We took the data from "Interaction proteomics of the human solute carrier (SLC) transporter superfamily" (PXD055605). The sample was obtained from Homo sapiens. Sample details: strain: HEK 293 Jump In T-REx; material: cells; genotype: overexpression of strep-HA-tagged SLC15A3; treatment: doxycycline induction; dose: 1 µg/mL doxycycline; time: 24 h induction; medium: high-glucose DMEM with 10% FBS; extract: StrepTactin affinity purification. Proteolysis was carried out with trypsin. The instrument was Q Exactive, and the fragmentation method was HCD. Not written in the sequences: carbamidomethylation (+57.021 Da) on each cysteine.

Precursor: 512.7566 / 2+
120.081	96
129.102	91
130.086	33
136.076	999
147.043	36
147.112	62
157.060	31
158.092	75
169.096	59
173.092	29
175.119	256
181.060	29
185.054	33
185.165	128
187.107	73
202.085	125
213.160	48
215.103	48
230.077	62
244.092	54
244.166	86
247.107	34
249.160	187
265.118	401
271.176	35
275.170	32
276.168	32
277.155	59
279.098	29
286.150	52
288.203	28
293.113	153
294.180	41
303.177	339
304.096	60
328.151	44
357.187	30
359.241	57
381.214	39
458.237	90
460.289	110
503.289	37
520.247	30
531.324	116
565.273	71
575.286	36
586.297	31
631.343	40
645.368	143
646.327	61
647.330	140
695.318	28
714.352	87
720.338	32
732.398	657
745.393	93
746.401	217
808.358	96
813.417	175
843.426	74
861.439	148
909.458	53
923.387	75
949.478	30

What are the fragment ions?
175.119 → y_1+ +R
288.203 → y_2+ +L
359.241 → y_3+ +A
460.289 → y_4+ +T
531.324 → y_5+ +A
645.368 → y_6+ +N
732.398 → y_7+ +S
861.439 → y_8+ +E
293.113 → b_2+ +YE
158.092 → y_1-NH3+
271.176 → y_2-NH3+
843.426 → y_8-H2O+
265.118 → a_2+
173.092 → AT internal
136.076 → immonium Y

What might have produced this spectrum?
YESNATALR (0.99)
Looks chimeric with: VIVQQPGER (2+, m/z 513.29): b_2+ 213.160, y_4+ 458.237, y_5+ 586.297, y_6+ 714.352, y_7+ 813.417